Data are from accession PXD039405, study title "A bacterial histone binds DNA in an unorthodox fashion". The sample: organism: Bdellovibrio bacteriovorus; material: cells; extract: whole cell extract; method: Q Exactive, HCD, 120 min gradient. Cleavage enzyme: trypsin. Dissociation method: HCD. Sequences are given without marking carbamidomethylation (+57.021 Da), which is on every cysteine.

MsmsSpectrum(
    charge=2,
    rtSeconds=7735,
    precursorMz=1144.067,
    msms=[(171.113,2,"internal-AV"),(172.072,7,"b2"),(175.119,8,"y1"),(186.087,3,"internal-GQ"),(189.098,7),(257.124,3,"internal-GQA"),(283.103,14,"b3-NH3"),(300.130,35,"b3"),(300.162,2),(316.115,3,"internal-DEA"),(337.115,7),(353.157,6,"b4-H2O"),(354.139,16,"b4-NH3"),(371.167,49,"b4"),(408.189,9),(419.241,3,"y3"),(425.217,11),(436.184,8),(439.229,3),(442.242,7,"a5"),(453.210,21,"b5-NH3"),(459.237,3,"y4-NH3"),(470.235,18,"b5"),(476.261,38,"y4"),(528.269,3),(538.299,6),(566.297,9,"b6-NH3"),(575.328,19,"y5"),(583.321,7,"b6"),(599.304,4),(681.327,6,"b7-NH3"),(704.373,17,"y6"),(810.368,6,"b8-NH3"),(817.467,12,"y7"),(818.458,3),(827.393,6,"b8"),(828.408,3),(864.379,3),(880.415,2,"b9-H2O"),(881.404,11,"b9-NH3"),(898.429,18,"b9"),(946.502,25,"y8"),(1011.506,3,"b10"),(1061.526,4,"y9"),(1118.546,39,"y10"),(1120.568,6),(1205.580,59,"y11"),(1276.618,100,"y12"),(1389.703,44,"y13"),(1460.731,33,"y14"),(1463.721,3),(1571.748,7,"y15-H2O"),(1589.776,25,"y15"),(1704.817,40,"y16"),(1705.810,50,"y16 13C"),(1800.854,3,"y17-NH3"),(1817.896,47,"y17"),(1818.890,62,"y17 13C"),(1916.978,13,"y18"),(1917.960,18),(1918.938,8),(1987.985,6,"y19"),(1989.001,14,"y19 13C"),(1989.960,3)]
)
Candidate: NGQAVLDEAIASGDEIEVGPFR (99%)
Elemental formula: C98H155N27O36
Calculated monoisotopic mass: 2286.1128 Da
Bonds covered: 19 of 21